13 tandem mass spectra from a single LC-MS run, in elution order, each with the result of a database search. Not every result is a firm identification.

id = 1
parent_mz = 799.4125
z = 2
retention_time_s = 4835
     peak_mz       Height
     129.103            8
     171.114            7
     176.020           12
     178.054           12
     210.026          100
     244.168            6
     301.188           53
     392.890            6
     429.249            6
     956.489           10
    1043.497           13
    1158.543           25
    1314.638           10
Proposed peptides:
1) LGIGVDSNQN[Deamidated]GLQPGK (0.70)
2) LGIGVDSN[Deamidated]QNGLQPGK (0.15)
3) something else (0.15)
The peaks do not settle the modification site.
Observed mass: 1596.810 Da
Fragment annotation for the first candidate: 129.103 [y1-H2O]; 171.114 [b2]; 301.188 [y3]; 429.249 [y4]; 956.489 [y9]; 1158.543 [y11]; 1314.638 [y13]

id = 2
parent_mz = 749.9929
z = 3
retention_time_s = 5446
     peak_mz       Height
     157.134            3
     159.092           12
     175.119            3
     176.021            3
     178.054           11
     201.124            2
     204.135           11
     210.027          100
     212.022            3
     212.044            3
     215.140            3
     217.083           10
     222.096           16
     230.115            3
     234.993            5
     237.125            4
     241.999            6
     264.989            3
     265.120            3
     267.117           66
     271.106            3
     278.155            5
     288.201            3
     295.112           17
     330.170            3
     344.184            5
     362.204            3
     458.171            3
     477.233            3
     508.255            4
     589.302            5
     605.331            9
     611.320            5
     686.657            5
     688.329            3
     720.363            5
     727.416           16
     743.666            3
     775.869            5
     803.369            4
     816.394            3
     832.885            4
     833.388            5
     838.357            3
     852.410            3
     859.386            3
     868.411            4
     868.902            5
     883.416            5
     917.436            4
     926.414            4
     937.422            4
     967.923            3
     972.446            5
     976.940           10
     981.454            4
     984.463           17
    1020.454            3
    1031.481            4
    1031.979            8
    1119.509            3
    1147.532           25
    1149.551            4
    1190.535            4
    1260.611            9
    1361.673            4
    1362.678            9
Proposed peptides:
1) MYTDAN[Deamidated]GMTLYTYDKDSAGK selected as M+2 (0.90)
Calculated mass: 2244.9555 Da | Observed mass: 2246.957 Da (M+2 peak)
Fragment annotation: 204.135 [y2]; 230.115 [y5-H2O(2+)]; 267.117 [a2]; 295.112 [b2]; 362.204 [y4]; 477.233 [y5]; 605.331 [y6]; 720.363 [y7]; 743.666 [prec-NH3(3+)]; 832.885 [y15(2+)]; 833.388 [y15(2+) 13C]; 859.386 [y16-H2O(2+)]; 868.411 [y16(2+)]; 883.416 [y8]; 967.923 [y18-NH3(2+)]; 984.463 [y9]; 1147.532 [y10]; 1260.611 [y11]; 1361.673 [y12]; 1362.678 [y12 13C]

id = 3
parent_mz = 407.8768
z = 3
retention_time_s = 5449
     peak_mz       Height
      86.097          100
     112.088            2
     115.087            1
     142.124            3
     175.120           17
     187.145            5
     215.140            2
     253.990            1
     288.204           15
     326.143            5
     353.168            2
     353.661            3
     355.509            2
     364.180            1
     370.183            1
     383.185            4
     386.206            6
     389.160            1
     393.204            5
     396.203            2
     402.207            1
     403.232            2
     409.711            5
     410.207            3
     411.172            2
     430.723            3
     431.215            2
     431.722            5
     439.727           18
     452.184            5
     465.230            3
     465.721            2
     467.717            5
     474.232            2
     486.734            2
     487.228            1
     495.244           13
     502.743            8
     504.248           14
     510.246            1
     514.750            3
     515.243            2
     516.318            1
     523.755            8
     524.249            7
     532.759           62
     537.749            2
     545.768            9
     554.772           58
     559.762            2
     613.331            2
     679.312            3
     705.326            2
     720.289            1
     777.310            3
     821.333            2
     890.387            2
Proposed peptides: no confident match
Observed mass: 1220.609 Da

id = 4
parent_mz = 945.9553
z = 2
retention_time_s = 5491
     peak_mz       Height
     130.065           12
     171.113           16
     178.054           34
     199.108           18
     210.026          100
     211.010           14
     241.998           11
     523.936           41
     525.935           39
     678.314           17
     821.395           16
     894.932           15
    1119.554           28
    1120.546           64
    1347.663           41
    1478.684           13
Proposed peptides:
1) TPNTENLGLEAAGVEMDK selected as M+2 (0.60)
2) something else (0.40)
Observed mass: 1889.896 Da (M+2 peak)
Fragment annotation: 171.113 [a2]; 199.108 [b2]; 678.314 [y6]; 1119.554 [y11]; 1478.684 [b15-H2O]

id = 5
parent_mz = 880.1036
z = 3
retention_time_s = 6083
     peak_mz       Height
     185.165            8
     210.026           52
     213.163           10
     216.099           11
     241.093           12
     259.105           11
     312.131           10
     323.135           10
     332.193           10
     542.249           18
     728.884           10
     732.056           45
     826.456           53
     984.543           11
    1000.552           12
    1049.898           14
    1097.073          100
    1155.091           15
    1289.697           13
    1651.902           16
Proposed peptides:
1) GNSADPESLDPHKTSTVYEAHILR selected as M+1 (0.60)
2) something else (0.40)
Observed mass: 2637.289 Da (M+1 peak)
Fragment annotation: 241.093 [b3-H2O]; 259.105 [b3]; 312.131 [b4-H2O]; 542.249 [int. PESLD]; 826.456 [y14(2+)]; 1000.552 [y8]; 1097.073 [y19(2+)]; 1289.697 [y11]; 1651.902 [y14]

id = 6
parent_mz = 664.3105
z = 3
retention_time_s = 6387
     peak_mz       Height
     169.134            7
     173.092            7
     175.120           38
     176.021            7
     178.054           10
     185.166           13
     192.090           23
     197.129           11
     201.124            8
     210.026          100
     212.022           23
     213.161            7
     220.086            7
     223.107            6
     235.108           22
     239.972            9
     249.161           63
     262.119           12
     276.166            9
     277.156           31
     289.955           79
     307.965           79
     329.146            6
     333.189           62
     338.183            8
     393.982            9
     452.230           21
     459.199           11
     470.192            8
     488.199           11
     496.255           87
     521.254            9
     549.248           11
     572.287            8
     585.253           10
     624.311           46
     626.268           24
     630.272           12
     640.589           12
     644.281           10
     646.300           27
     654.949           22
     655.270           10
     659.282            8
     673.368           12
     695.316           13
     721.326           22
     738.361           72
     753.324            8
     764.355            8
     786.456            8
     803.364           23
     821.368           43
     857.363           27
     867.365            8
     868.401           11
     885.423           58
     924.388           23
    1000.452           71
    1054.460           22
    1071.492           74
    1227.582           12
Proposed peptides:
1) YLTDN[Deamidated]GVGVADFNQYGTR (0.90)
Calculated mass: 1989.9068 Da | Observed mass: 1989.910 Da
Fragment annotation: 175.120 [y1]; 249.161 [a2]; 262.119 [int. FN]; 276.166 [y2]; 277.156 [b2]; 329.146 [int. N[Deamidated]GVG]; 333.189 [y3]; 496.255 [y4]; 624.311 [y5]; 721.326 [y6-NH3]; 738.361 [y6]; 764.355 [b7]; 803.364 [b8-H2O]; 821.368 [b8]; 868.401 [y7-NH3]; 885.423 [y7]; 1000.452 [y8]; 1054.460 [y9-NH3]; 1071.492 [y9]; 1227.582 [y11]

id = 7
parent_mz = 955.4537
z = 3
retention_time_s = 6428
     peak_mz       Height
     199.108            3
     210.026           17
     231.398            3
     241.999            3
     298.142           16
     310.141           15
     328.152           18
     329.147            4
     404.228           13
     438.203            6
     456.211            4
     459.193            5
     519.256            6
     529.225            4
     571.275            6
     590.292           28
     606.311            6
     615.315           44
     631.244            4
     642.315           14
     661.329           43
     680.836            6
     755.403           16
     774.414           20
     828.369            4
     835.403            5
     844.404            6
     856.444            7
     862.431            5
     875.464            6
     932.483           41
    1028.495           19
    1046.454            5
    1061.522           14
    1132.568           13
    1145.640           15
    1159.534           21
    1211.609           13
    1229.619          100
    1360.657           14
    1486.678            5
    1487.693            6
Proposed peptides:
1) IAEQEALTGDM[Oxidation]PTEMPAEGTLAADTQR selected as M+2 (0.80)
2) IAEQEALTGDMPTEM[Oxidation]PAEGTLAADTQR selected as M+2 (0.05)
The peaks do not settle the modification site.
Observed mass: 2863.339 Da (M+2 peak)
Fragment annotation for the first candidate: 199.108 [int. PT]; 298.142 [int. PAE]; 310.141 [int. PTE-H2O]; 328.152 [int. PTE]; 329.147 [int. AEQ]; 404.228 [y3]; 456.211 [int. PAEGT]; 459.193 [int. PTEM]; 519.256 [y4]; 571.275 [b5]; 590.292 [y5]; 606.311 [y12-H2O(2+)]; 615.315 [y12(2+)]; 642.315 [b6]; 661.329 [y6]; 680.836 [y13(2+)]; 755.403 [b7]; 774.414 [y7]; 835.403 [y16-H2O(2+)]; 844.404 [y16(2+)]; 856.444 [b8]; 875.464 [y8]; 932.483 [y9]; 1028.495 [b10]; 1061.522 [y10]; 1132.568 [y11]; 1211.609 [y12-H2O]; 1229.619 [y12]; 1360.657 [y13]

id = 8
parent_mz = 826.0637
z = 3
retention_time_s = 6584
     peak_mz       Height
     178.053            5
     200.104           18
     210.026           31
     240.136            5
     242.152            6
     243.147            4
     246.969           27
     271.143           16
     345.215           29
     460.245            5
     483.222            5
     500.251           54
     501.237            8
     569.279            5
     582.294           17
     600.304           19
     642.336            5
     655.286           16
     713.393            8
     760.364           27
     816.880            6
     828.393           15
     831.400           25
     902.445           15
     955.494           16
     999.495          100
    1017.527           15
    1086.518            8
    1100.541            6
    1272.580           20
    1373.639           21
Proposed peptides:
1) AAGATEVIQNM[Oxidation]TGDTPAAWNDPTK selected as M+1 (0.90)
Calculated mass: 2474.1384 Da | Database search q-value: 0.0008 | Observed mass: 2475.169 Da (M+1 peak)
Fragment annotation: 200.104 [b3]; 240.136 [int. PAA]; 242.152 [int. IQ]; 243.147 [a4]; 271.143 [b4]; 345.215 [y3]; 460.245 [y4]; 483.222 [b6-H2O]; 500.251 [y9(2+)]; 501.237 [b6]; 582.294 [b7-H2O]; 600.304 [b7]; 655.286 [int. PAAWND]; 713.393 [b8]; 760.364 [y6]; 831.400 [y7]; 902.445 [y8]; 955.494 [b10]; 999.495 [y9]; 1100.541 [y10]; 1272.580 [y12]; 1373.639 [y13]

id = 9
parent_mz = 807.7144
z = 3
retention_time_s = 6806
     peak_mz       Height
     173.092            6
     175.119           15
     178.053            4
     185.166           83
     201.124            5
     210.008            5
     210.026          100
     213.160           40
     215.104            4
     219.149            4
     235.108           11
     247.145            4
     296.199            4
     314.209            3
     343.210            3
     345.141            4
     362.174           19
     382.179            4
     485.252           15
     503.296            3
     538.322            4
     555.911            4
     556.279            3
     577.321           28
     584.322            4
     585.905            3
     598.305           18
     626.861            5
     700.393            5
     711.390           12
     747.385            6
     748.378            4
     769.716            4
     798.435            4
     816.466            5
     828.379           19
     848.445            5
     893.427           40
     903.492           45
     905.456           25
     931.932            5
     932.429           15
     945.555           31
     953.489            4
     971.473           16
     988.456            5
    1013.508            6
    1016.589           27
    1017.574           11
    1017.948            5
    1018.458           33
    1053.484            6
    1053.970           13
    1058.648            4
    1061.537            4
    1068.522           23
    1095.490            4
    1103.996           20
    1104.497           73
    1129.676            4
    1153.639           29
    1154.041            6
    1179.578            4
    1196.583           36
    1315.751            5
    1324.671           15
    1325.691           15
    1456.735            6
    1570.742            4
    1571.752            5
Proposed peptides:
1) IVTAGDYEDMKQYGTYVFYR selected as M+2 (0.99)
Calculated mass: 2418.1202 Da | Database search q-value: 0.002 | Observed mass: 2420.121 Da (M+2 peak)
Fragment annotation: 175.119 [y1]; 185.166 [a2]; 213.160 [b2]; 296.199 [b3-H2O]; 314.209 [b3]; 345.141 [int. TAGD]; 485.252 [y3]; 584.322 [y4]; 747.385 [y5]; 828.379 [b15-NH3(2+)]; 848.445 [y6]; 905.456 [y7]; 931.932 [y14(2+)]; 932.429 [y14(2+) 13C]; 1017.948 [y16(2+)]; 1018.458 [y16(2+) 13C]; 1053.484 [y17(2+)]; 1068.522 [y8]; 1095.490 [y18-NH3(2+)]; 1103.996 [y18(2+)]; 1104.497 [y18(2+) 13C]; 1196.583 [y9]; 1324.671 [y10]; 1570.742 [y12]; 1571.752 [y12 13C]

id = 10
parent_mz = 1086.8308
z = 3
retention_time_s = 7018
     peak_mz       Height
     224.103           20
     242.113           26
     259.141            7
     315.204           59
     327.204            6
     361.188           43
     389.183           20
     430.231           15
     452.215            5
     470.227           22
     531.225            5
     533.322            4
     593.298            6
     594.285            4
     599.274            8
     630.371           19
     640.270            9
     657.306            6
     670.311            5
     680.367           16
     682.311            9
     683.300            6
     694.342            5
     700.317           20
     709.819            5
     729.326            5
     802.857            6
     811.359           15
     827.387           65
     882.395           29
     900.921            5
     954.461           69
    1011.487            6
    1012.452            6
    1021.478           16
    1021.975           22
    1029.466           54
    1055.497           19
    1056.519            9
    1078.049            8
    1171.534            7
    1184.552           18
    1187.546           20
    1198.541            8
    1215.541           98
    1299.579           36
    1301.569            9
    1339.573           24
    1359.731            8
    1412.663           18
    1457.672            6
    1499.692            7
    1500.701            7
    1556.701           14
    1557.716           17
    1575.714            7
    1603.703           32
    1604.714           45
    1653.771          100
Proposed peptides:
1) GQMQTHQAFWPSGFPGSLDETPYTYDPAK selected as M+2 (0.99)
Calculated mass: 3255.4608 Da | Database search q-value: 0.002 | Observed mass: 3257.471 Da (M+2 peak)
Fragment annotation: 224.103 [int. PSG-H2O]; 242.113 [int. PSG]; 315.204 [y3]; 389.183 [int. PSGF]; 430.231 [y4]; 470.227 [int. PGSLD]; 593.298 [y5]; 599.274 [b10-H2O(2+)]; 683.300 [b6]; 694.342 [y6]; 700.317 [b12(2+)]; 811.359 [b7]; 827.387 [y15(2+)]; 882.395 [b8]; 900.921 [y16(2+)]; 954.461 [y8]; 1021.478 [y19(2+)]; 1021.975 [y19(2+) 13C]; 1029.466 [b9]; 1055.497 [y9]; 1184.552 [y10]; 1187.546 [a10]; 1215.541 [b10]; 1299.579 [y11]; 1412.663 [y12]; 1499.692 [y13]; 1500.701 [y13 13C]; 1556.701 [y14]; 1557.716 [y14 13C]; 1575.714 [a14]; 1603.703 [b14]; 1604.714 [b14 13C]; 1653.771 [y15]

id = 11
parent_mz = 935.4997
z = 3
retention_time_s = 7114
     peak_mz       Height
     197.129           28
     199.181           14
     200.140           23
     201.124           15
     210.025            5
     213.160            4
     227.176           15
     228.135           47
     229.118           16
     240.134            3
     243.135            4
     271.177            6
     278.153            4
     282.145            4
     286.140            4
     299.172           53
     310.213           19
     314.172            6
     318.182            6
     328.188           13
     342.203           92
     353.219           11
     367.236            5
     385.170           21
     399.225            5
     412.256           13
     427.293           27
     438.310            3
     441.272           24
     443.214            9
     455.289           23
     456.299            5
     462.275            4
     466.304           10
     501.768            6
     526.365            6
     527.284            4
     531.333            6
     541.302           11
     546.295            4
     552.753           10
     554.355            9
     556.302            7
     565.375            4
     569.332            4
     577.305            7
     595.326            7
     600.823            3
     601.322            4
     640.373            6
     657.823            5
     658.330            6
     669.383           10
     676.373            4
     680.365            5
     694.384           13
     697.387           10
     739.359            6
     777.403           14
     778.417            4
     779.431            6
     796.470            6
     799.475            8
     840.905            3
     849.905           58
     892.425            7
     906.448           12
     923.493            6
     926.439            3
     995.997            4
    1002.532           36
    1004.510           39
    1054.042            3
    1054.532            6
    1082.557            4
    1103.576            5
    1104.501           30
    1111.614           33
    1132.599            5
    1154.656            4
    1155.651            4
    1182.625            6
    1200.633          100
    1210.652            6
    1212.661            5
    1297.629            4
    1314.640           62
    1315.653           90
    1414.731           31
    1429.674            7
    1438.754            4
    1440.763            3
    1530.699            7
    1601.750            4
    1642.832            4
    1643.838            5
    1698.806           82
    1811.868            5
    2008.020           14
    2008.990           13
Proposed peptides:
1) NLAIEVGVPVIPATDPLPDDMDEVKR selected as M+1 (0.90)
Calculated mass: 2802.4473 Da | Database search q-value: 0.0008 | Observed mass: 2803.477 Da (M+1 peak)
Fragment annotation: 200.140 [a2]; 228.135 [b2]; 271.177 [a3]; 282.145 [b3-NH3]; 286.140 [int. EVG]; 299.172 [b3]; 310.213 [int. PVI]; 314.172 [int. AIE]; 342.203 [int. IEV]; 353.219 [int. VGVP]; 385.170 [int. PATD]; 399.225 [int. IEVG]; 412.256 [b4]; 531.333 [y4]; 541.302 [b5]; 552.753 [y9(2+)]; 640.373 [b6]; 657.823 [y11(2+)]; 658.330 [y11(2+) 13C]; 680.365 [b7-NH3]; 697.387 [b7]; 777.403 [y6]; 779.431 [b8-NH3]; 796.470 [b8]; 840.905 [y15-H2O(2+)]; 849.905 [y15(2+)]; 892.425 [y7]; 906.448 [y16(2+)]; 995.997 [y18-NH3(2+)]; 1004.510 [y18(2+)]; 1054.042 [y19(2+)]; 1082.557 [y20(2+)]; 1104.501 [y9]; 1297.629 [y11-NH3]; 1314.640 [y11]; 1315.653 [y11 13C]; 1429.674 [y12]; 1530.699 [y13]; 1601.750 [y14]; 1698.806 [y15]; 1811.868 [y16]; 2008.020 [y18]

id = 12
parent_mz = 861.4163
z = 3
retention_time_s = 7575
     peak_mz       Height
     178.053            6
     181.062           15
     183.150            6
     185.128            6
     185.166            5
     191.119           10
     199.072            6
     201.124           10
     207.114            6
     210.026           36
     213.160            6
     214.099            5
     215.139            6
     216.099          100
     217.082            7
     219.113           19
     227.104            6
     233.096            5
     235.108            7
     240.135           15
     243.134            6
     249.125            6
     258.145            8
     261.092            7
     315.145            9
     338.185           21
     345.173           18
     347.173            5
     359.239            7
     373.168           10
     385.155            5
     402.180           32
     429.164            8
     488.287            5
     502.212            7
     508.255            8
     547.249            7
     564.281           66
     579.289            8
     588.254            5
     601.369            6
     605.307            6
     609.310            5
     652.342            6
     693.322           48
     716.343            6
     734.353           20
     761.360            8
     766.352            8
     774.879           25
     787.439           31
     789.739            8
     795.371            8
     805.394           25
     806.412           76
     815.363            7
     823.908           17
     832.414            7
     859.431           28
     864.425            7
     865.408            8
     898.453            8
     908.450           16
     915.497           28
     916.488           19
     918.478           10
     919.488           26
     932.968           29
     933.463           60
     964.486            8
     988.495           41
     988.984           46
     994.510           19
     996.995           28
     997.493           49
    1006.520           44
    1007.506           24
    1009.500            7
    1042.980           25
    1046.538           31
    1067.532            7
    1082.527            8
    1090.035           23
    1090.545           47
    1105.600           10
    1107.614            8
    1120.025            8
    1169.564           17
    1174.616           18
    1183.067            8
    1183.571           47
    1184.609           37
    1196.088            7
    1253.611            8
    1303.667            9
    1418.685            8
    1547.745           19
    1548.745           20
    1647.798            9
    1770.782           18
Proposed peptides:
1) SQWWQFAVEDEKMQGELEALR selected as M+2 (0.99)
Calculated mass: 2579.2115 Da | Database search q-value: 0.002 | Observed mass: 2581.227 Da (M+2 peak)
Fragment annotation: 199.072 [b2-NH3]; 216.099 [b2]; 347.173 [int. QFA]; 359.239 [y3]; 385.155 [b3-NH3]; 402.180 [b3]; 488.287 [y4]; 588.254 [b4]; 601.369 [y5]; 652.342 [y11(2+)]; 787.439 [y7]; 823.908 [y14(2+)]; 859.431 [y15(2+)]; 898.453 [y8-NH3]; 915.497 [y8]; 932.968 [y16(2+)]; 933.463 [y16(2+) 13C]; 988.495 [y17-NH3(2+)]; 996.995 [y17(2+)]; 997.493 [y17(2+) 13C]; 1046.538 [y9]; 1090.035 [y18(2+)]; 1090.545 [y18(2+) 13C]; 1174.616 [y10]; 1183.067 [y19(2+)]; 1183.571 [y19(2+) 13C]; 1303.667 [y11]; 1418.685 [y12]; 1547.745 [y13]; 1548.745 [y13 13C]

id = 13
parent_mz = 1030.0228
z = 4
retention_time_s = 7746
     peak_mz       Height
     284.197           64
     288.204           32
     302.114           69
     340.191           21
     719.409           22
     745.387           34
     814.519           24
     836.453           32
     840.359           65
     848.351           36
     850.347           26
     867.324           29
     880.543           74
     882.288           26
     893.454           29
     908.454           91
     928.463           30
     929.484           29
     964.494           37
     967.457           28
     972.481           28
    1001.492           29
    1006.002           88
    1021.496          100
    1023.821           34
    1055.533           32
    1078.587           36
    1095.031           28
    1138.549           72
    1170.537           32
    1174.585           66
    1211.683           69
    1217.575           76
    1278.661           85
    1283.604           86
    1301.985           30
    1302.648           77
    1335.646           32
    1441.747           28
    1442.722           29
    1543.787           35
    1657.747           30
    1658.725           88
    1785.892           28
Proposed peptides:
1) LVAAGAQLRPFSPEIMSASFDAANQTYAEIEAGNATFKK selected as M+2 (0.90)
Calculated mass: 4114.0470 Da | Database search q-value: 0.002 | Observed mass: 4116.062 Da (M+2 peak)
Fragment annotation: 284.197 [b3]; 719.409 [b14(2+)]; 836.453 [y8]; 880.543 [b9]; 928.463 [y17(2+)]; 1021.496 [y19(2+)]; 1078.587 [y10]; 1095.031 [y20(2+)]; 1138.549 [y21(2+)]; 1211.683 [b12]; 1217.575 [y23(2+)]; 1278.661 [y12]; 1441.747 [y13]

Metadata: Digestion: trypsin. Instrument used: Q Exactive.